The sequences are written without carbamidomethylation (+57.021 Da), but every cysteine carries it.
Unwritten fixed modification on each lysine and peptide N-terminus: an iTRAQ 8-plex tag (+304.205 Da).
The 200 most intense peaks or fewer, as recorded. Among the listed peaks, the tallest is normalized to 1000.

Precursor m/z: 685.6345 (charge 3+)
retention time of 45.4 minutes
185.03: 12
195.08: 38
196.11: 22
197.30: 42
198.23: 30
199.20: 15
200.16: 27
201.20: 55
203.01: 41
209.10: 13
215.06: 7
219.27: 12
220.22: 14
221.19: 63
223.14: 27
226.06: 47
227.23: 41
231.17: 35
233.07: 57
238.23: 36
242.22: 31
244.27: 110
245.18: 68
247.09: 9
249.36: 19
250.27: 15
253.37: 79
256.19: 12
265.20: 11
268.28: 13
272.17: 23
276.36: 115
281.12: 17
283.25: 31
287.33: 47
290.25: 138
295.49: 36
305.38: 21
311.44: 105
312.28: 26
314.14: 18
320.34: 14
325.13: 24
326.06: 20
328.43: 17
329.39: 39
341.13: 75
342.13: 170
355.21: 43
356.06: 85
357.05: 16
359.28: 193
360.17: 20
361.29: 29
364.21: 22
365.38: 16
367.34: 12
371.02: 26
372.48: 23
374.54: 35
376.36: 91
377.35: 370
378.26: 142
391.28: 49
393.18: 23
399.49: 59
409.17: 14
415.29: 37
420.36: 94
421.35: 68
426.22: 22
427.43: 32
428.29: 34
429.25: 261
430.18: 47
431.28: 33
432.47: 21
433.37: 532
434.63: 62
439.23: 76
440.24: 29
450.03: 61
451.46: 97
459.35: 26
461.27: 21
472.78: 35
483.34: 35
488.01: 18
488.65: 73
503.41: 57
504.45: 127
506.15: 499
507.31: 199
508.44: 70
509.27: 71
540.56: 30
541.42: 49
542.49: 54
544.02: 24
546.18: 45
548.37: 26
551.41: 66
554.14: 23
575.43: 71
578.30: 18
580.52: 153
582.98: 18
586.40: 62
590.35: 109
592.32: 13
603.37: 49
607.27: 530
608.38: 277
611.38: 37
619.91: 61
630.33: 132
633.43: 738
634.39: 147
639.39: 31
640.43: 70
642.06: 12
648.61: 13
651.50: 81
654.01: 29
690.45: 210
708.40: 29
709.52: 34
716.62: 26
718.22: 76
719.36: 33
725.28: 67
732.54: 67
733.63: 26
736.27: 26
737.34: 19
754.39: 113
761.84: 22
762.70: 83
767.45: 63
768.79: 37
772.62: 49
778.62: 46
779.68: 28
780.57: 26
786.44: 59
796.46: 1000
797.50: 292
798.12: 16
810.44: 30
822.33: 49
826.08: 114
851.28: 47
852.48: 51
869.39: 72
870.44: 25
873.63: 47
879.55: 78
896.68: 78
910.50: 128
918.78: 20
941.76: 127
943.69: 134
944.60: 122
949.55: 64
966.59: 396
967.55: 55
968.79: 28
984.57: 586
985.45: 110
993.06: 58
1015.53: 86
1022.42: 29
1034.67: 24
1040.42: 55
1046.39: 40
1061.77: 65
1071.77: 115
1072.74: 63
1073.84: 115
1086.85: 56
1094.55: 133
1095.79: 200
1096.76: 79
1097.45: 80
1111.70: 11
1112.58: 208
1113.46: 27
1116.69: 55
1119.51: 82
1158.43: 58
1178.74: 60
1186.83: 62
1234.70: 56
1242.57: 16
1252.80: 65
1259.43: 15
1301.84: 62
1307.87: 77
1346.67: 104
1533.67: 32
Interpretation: QAEYFQDDM[Oxidation]TESDR
Conf.: almost certain
Molecular formula: C78[13C]7H127N22[15N]O34S
Backbone bonds with an ion: 12 of 13
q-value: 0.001
Neutral mass: 2053.882 Da
Order not fixed by the main ion series: D13-R14
Assignments: y2 at 290.25; y3 at 377.35; y4 at 506.15; y5 at 607.27; y6 at 754.39; y7 at 869.39; y8 at 984.57; y9 at 1112.58; y10^2 at 630.33; b1 at 433.37; b2 at 504.45; b3 at 633.43; b4 at 796.46; b5 at 943.69; b6 at 1071.77; b8^2 at 651.50; y3-H2O at 359.28; y5-NH3 at 590.35; y3-H2O 13C at 360.17; y4 13C at 507.31; y5 13C at 608.38; b3 13C at 634.39; b4 13C at 797.50; y7 13C at 870.44; y8 13C at 985.45; b6 13C at 1072.74; y9 13C at 1113.46

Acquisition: Taxon: Rattus rattus. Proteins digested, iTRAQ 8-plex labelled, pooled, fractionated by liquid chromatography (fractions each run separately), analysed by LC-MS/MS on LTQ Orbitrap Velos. Sample details: material: INS-1E insulinoma cells; strain: INS-1E. Peptides were produced with trypsin as the protease. Peptides were fragmented with CID and the spectra were recorded on LTQ Orbitrap Velos. Fragment m/z values are accurate only to about 0.5.